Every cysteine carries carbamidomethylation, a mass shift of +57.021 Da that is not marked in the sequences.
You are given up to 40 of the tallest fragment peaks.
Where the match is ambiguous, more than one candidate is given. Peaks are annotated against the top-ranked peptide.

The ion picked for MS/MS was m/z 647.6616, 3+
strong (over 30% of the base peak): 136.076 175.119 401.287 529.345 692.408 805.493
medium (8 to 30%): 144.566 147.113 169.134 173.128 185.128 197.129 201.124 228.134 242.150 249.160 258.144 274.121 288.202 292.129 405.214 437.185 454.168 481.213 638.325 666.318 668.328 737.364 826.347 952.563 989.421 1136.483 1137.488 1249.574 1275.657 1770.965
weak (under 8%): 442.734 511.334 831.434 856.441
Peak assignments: y1+ 175.119, y2+ 288.202, y3+ 401.287, y4+ 529.345, y5+ 692.408, y6+ 805.493, y7+ 952.563, y9+ 1275.657, y9++ 638.325, b2+ 201.124, b6+ 666.318, b7+ 826.347, b8+ 989.421, b9+ 1136.483, b10+ 1249.574, y4-H2O+ 511.334, a2+ 173.128, internal QI 242.150, internal YQ 292.129, internal LYQ 405.214, internal SNDH 454.168, imm(Y) 136.076
Call: LSNDHVCYFLYQILR 99%
Elemental formula: C89H133N23O24S; Monoisotopic mass: 1939.9615 Da; Share of listed intensity explained: 73%; Protein's organism: Dicentrarchus labrax; Observed mass: 1939.963 Da

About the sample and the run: Source organism: Dicentrarchus labrax. Sample conditions: material: liver; time: 85 days of feeding. Enzyme used for proteolysis: trypsin. For these measurements the instrument was Q Exactive.